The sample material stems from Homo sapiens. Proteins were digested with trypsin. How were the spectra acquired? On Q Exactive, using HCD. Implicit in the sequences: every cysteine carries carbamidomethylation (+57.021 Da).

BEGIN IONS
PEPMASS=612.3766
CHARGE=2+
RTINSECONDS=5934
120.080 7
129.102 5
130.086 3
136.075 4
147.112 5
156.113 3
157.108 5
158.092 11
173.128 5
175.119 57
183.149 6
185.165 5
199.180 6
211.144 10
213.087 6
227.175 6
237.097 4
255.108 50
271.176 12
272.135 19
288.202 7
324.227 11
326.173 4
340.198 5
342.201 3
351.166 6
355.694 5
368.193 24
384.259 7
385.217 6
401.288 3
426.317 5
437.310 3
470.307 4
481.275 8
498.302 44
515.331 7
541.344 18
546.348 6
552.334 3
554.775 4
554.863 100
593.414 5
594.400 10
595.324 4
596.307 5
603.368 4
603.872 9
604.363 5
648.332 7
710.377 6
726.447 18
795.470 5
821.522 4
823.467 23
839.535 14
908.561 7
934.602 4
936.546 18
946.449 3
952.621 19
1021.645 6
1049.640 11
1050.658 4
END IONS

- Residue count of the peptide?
  Peptide length = 10 residues.

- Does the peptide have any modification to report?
  None.

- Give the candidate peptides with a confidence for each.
  DRLIDPLLLR
Posterior probability: 99%

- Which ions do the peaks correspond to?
  175.12,y1
288.20,y2
401.29,y3
726.45,y6
839.54,y7
952.62,y8
554.86,y9^2
272.14,b2
385.22,b3
498.30,b4
710.38,b6
355.69,b6^2
823.47,b7
936.55,b8
1049.64,b9
157.11,y1-H2O
158.09,y1-NH3
271.18,y2-NH3
384.26,y3-NH3
594.40,y5-NH3
821.52,y7-H2O
934.60,y8-H2O
546.35,y9-NH3^2
255.11,b2-NH3
368.19,b3-NH3
481.28,b4-NH3
595.32,b5-H2O
596.31,b5-NH3
470.31,a4
795.47,a7
603.37,parent-H2O^2
603.87,parent-NH3^2
183.15,int. PL-CO
199.18,int. LI-CO
211.14,int. PL
213.09,int. DP
227.18,int. LI
324.23,int. PLL
326.17,int. IDP
342.20,int. LID
437.31,int. PLLL

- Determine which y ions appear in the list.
  y1, y2, y3, y6, y7, y8 and y9.